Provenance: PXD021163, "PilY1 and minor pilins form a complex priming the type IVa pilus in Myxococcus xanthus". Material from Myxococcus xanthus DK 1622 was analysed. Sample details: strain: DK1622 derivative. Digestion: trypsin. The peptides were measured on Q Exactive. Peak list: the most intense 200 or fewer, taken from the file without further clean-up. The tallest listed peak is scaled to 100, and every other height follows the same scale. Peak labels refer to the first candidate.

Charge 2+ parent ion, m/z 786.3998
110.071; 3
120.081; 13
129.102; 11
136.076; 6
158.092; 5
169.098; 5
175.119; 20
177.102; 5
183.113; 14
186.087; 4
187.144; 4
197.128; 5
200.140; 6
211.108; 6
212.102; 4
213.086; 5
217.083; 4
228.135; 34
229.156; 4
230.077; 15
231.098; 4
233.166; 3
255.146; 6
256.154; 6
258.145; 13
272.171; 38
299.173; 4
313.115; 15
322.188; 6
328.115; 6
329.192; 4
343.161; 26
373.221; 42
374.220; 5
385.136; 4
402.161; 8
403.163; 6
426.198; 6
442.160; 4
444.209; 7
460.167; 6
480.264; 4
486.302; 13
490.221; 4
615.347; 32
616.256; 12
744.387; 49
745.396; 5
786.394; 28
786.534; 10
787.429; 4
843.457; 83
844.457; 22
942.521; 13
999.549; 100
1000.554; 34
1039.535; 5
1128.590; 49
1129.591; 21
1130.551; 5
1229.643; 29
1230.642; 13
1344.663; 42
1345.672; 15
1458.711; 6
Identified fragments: 175.119 [y1 +R], 272.171 [y2 +P], 373.221 [y3 +T], 486.302 [y4 +I], 615.347 [y5 +E], 744.387 [y6 +E], 843.457 [y7 +V], 942.521 [y8 +V], 999.549 [y9 +G], 1128.590 [y10 +E], 1229.643 [y11 +T], 1344.663 [y12 +D], 1458.711 [y13 +N], 228.135 [b2 +IN], 343.161 [b3 +D], 444.209 [b4 +T], 158.092 [y1-NH3], 255.146 [y2-NH3], 211.108 [b2-NH3], 426.198 [b4-H2O], 200.140 [a2], 786.394 [p++], 213.086 [int. TE-H2O], 217.083 [int. DT], 230.077 [int. ND], 231.098 [int. TE], 460.167 [int. NDTE], 374.220 [y3 isotope], 745.396 [y6 isotope], 844.457 [y7 isotope], 1000.554 [y9 isotope], 1129.591 [y10 isotope], 1230.642 [y11 isotope], 1345.672 [y12 isotope]
Leading candidate: INDTEGVVEEITPR, probability 99%
PTMs: none | Calculated mass: 1570.7839 Da | Mass error: +0.8 ppm | Explained intensity: 80% | Bond coverage: 13 of 13 | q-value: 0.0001 | Protein's organism: Myxococcus xanthus | Precursor neutral mass: 1570.785 Da